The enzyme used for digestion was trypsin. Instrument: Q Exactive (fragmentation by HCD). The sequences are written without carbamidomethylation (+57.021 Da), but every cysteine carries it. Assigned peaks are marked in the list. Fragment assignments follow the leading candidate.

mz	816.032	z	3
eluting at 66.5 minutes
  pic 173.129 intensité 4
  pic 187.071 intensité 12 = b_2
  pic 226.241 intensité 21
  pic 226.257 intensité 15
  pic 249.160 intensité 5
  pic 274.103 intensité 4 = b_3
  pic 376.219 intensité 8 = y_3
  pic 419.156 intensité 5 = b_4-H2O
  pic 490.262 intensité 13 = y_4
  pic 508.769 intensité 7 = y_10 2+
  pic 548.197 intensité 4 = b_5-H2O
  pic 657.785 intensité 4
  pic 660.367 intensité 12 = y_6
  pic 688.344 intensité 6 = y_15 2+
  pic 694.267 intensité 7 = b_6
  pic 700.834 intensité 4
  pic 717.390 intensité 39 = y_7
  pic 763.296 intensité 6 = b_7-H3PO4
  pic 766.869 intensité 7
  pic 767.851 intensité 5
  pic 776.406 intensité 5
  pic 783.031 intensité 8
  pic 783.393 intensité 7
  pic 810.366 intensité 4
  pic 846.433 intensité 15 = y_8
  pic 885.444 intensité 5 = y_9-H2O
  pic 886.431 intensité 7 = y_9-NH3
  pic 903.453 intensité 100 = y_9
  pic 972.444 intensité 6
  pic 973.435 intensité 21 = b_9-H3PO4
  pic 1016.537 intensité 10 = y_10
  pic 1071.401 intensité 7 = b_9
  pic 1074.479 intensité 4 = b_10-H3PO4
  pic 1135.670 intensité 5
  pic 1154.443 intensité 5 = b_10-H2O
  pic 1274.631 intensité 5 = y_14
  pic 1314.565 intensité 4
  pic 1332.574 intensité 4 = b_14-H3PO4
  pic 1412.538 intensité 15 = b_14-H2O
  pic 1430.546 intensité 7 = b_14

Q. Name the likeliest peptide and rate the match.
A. GESYEQS[Phospho]PITGGGSIGEGGINTQK
Match probability: 99%

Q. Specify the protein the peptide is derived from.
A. Paired amphipathic helix protein Sin3-like 2 (SNL2, Q9LFQ3), residues 24 to 47 (not unique: other genes encoding it, 4).

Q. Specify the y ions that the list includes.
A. y3, y4, y6, y7, y8, y9, y10, y14 and y15.

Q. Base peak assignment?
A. That peak, m/z 903.453, is y_9: the last 9 residues (GEGGINTQK), charge 1+.

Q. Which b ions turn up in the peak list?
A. b2, b3, b6, b9 and b14.